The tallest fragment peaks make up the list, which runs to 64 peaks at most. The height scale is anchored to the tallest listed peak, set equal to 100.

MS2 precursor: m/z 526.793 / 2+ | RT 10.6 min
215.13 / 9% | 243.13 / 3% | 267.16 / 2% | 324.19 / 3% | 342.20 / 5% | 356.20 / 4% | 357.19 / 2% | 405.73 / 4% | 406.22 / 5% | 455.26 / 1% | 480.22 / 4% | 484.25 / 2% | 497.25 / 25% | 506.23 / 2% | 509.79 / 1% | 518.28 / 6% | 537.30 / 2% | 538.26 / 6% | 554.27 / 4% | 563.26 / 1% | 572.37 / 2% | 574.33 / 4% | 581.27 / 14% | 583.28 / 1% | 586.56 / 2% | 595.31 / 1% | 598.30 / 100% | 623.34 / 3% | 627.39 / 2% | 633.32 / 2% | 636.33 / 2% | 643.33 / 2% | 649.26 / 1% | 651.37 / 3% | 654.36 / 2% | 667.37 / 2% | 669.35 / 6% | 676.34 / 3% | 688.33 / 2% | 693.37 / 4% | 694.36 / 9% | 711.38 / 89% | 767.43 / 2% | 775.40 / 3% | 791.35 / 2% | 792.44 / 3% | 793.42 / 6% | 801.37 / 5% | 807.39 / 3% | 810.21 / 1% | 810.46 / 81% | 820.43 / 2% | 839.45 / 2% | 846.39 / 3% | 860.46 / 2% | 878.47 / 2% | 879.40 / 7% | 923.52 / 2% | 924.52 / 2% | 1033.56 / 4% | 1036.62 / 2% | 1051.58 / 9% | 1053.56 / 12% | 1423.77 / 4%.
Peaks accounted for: 497.25 y4, 598.30 y5, 711.38 y6, 356.20 y6 2+, 810.46 y7, 405.73 y7 2+, 923.52 y8, 243.13 b2, 342.20 b3, 878.47 b8, 480.22 y4-NH3, 581.27 y5-NH3, 693.37 y6-H2O, 694.36 y6-NH3, 792.44 y7-H2O, 793.42 y7-NH3, 324.19 b3-H2O, 860.46 b8-H2O, 215.13 a2, 518.28 prec-NH3 2+
Candidates, best first:
- EIVITGQHR [confident, 99%]
Mods: none; Chemical formula: C45H77N15O14; Theoretical neutral mass: 1051.5774 Da; Matched intensity: 74%; Neutral mass: 1051.571 Da; Order not shown by the fragments: G6-H8

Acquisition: Organism(s): Homo sapiens. Experimental condition: material: pleural effusion cells; clinical group: epithelioid malignant pleural mesothelioma; extract: HLA class I peptides (W6/32 immunoprecipitation). Prep note: protease digestion skipped. Which instrument? Bruker Daltonics timsTOF series.